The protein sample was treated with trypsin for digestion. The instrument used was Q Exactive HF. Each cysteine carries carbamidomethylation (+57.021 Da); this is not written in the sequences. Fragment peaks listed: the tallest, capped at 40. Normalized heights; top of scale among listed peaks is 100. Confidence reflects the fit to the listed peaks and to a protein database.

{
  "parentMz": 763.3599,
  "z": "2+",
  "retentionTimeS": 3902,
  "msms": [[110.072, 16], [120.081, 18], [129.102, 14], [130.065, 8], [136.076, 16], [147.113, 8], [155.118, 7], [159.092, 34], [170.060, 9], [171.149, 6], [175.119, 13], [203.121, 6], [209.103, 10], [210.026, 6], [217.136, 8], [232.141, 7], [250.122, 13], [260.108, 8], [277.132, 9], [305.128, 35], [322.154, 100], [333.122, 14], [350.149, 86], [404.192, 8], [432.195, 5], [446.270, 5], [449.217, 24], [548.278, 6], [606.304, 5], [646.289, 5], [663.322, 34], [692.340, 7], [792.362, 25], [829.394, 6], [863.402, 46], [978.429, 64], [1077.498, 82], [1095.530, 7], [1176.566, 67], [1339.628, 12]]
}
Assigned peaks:
- y1 +R, 175.12
- y2 +G, 232.14
- y4 +TL, 446.27
- y5 +C, 606.30
- y7 +EG, 792.36
- y9 +DA, 978.43
- y10 +V, 1077.50
- y11 +V, 1176.57
- y12 +Y, 1339.63
- b2 +WY, 350.15
- b3 +V, 449.22
- b4 +V, 548.28
- b5 +D, 663.32
- b7 +AE, 863.40
- y6-NH3, 646.29
- a2, 322.15
- immonium Y, 136.08
- immonium W, 159.09
Ranking: {"WYVVDAEGCTLGR": "99%"}
Mods: only the fixed ones
Formula: C67H100N18O21S
Mass error: +1.4 ppm
Explained intensity: 73%
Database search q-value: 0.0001
Residues whose order the peaks leave open: T10-L11